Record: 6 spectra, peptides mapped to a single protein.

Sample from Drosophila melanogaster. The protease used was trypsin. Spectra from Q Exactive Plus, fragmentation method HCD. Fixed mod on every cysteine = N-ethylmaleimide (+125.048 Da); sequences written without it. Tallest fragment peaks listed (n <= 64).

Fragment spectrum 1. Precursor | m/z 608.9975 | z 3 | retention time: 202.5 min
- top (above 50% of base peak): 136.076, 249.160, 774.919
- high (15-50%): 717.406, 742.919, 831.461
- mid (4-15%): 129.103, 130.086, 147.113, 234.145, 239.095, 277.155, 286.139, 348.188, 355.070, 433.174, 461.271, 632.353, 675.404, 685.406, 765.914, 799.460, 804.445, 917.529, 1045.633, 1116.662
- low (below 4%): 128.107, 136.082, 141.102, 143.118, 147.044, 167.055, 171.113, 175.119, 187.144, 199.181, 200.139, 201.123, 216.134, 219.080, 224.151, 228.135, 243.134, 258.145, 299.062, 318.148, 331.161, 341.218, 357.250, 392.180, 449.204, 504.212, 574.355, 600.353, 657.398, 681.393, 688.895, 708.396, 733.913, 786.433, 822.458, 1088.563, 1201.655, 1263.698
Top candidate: YLDGIM[Oxidation]AKLETILNSK
Estimated confidence: near certain, 99%
Peak assignments:
129.103: y1-18
130.086: y1-17
136.076: imm. Y
143.118: internal GI-28
147.113: y1
171.113: internal GI
200.139: internal AK
216.134: y2-18
219.080: internal M[Oxidation]A
228.135: internal LN
234.145: y2
243.134: internal LE
249.160: a2
277.155: b2
286.139: internal LDG
318.148: internal GIM[Oxidation]
331.161: y3-17
341.218: internal ILN
348.188: y3
392.180: b3
433.174: internal DGIM[Oxidation]
449.204: b4
461.271: y4
574.355: y5
600.353: y11-64^2+
632.353: y11^2+
657.398: y6-18
675.404: y6
685.406: y13-64^2+
688.895: y12^2+
708.396: y13-18^2+
717.406: y13^2+
742.919: y14-64^2+
765.914: y14-18^2+
774.919: y14^2+
786.433: y7-18
799.460: y15-64^2+
804.445: y7
822.458: y15-18^2+
831.461: y15^2+
917.529: y8
1045.633: y9
1116.662: y10
1263.698: y11

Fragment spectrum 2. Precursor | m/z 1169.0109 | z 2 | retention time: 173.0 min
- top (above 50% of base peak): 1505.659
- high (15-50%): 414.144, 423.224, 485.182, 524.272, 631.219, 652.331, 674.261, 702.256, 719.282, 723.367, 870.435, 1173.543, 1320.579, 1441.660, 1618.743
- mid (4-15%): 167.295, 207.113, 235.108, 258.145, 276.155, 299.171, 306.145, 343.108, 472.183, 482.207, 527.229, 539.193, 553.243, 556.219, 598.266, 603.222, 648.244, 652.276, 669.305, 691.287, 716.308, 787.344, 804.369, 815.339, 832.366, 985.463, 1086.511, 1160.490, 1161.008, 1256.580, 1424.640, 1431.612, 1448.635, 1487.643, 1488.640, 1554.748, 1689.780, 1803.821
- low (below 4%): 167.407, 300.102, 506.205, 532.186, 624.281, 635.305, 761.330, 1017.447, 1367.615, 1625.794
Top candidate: YAACNAIGQM[Oxidation]STDFAQTFEK
Estimated confidence: near certain, 99%
Peak assignments:
207.113: a2
235.108: b2
258.145: y2-18
276.155: y2
299.171: internal NAI
300.102: internal AC
306.145: b3
343.108: internal CN
414.144: internal ACN
423.224: y3
485.182: internal AACN
524.272: y4
527.229: internal CNAI
631.219: b5-17
635.305: y5-17
648.244: b5
652.276: y11-17^2+
652.331: y5
691.287: a6
702.256: b6-17
716.308: y12-17^2+
719.282: b6
723.367: y6
804.369: a7
815.339: b7-17
832.366: b7
870.435: y7
985.463: y8
1017.447: b9
1086.511: y9
1160.490: precursor-17^2+
1173.543: y10
1256.580: y11-64
1320.579: y11
1431.612: y12-17
1441.660: y13-64
1448.635: y12
1487.643: y13-18
1488.640: y13-17
1505.659: y13
1554.748: y14-64
1618.743: y14
1689.780: y15
1803.821: y16

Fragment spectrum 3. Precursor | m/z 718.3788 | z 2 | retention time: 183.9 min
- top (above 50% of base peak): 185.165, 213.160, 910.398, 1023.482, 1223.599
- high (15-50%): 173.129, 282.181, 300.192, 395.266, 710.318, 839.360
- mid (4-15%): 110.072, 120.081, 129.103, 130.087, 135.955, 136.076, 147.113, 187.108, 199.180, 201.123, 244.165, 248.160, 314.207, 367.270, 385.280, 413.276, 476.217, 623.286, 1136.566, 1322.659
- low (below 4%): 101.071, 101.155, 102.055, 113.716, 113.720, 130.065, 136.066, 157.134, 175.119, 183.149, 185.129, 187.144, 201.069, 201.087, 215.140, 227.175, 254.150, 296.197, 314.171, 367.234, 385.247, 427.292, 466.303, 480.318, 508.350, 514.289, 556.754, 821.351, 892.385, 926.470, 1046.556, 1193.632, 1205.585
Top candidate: IVSIIAESFCTK
Estimated confidence: near certain, 99%
Peak assignments:
102.055: imm. E
120.081: imm. F
129.103: y1-18
130.087: y1-17
147.113: y1
157.134: internal IA-28
173.129: internal SI-28
185.129: internal IA
185.165: a2
187.108: internal VS
199.180: internal II-28
201.087: internal AE
201.123: internal SI
213.160: b2
227.175: internal II
248.160: y2
282.181: b3-18
296.197: internal SII-18
300.192: b3
314.171: internal IAE
314.207: internal SII
385.247: internal SIIA
385.280: a4
395.266: b4-18
413.276: b4
476.217: y3
508.350: b5-18
623.286: y4
710.318: y5
821.351: y6-18
839.360: y6
892.385: y7-18
910.398: y7
1023.482: y8
1136.566: y9
1205.585: y10-18
1223.599: y10
1322.659: y11

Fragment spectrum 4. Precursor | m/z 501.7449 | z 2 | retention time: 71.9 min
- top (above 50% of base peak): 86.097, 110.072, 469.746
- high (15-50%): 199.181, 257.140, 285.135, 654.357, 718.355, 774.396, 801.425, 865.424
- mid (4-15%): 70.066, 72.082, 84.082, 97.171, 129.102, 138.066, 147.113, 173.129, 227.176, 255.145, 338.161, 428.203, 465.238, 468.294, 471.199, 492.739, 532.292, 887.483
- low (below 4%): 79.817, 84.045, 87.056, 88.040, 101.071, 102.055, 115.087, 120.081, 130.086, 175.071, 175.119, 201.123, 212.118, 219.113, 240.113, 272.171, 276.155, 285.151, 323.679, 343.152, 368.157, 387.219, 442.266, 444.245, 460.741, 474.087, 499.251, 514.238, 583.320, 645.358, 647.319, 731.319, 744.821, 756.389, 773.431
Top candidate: HFADM[Oxidation]LPR
Estimated confidence: near certain, 99%
Peak assignments:
70.066: imm. P
86.097: imm. L/I
88.040: imm. D
110.072: imm. H
120.081: imm. F
175.119: y1
219.113: internal FA
255.145: y2-17
257.140: a2
272.171: y2
285.135: b2
338.161: b3-18
468.294: y4-64
469.746: precursor-64^2+
471.199: b4
492.739: precursor-18^2+
532.292: y4
583.320: y5-64
647.319: y5
654.357: y6-64
718.355: y6
731.319: b6
801.425: y7-64
865.424: y7

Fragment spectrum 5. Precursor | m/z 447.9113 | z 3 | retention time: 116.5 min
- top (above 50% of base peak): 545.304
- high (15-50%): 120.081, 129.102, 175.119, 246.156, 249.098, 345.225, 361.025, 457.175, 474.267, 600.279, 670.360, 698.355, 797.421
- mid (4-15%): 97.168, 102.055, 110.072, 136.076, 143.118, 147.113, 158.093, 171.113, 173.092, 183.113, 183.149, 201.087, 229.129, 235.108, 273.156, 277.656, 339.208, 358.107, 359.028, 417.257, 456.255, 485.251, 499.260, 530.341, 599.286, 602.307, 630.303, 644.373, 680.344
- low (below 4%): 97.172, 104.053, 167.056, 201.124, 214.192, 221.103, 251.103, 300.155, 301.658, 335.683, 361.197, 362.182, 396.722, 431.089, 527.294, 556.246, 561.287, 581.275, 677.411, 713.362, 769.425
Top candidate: KICEVVAEVAR
Estimated confidence: near certain, 99%
Peak assignments:
102.055: imm. E
143.118: internal VA-28
158.093: y1-17
171.113: internal VA
173.092: internal AE-28
175.119: y1
201.087: internal AE
214.192: a2
229.129: y2-17
246.156: y2
273.156: y5^2+
300.155: internal VAE
345.225: y3
358.107: internal CE
456.255: y4-18
457.175: internal CEV
474.267: y4
499.260: b8^2+
527.294: y5-18
545.304: y5
556.246: internal CEVV
581.275: b4-18
599.286: b4
644.373: y6
670.360: a5
680.344: b5-18
698.355: b5
769.425: a6
797.421: b6

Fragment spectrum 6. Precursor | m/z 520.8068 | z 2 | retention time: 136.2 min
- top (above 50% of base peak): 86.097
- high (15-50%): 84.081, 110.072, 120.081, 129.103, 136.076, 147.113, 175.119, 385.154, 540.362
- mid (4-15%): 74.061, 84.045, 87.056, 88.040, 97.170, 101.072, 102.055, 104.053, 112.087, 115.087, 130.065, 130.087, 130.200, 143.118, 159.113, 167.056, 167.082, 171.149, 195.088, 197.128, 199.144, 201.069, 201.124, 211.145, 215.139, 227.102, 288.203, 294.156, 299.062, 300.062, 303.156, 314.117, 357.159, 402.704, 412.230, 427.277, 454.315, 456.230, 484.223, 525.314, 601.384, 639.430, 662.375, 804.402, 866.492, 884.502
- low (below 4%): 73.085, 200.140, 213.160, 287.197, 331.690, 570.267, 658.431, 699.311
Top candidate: [Gln->pyro-Glu]-QMAAVLLRR
Estimated confidence: very likely, 95%
Peak assignments:
84.045: a1
86.097: imm. L/I
101.072: imm. Q
104.053: imm. M
112.087: imm. R-17
175.119: y1
314.117: b3
357.159: a4
385.154: b4
427.277: y3-17
456.230: a5
484.223: b5
540.362: y4-17
639.430: y5-17
866.492: b8

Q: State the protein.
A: FI07923p (Karybeta3, Q9VN44).

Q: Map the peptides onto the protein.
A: QMAAVLLRR (57-65), KICEVVAEVAR (105-115), HFADMLPR (212-219), YAACNAIGQMSTDFAQTFEK (418-437), YLDGIMAKLETILNSK (482-497), IVSIIAESFCTK (1040-1051).

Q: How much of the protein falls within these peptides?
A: 76 of 1105 amino acid residues (7%).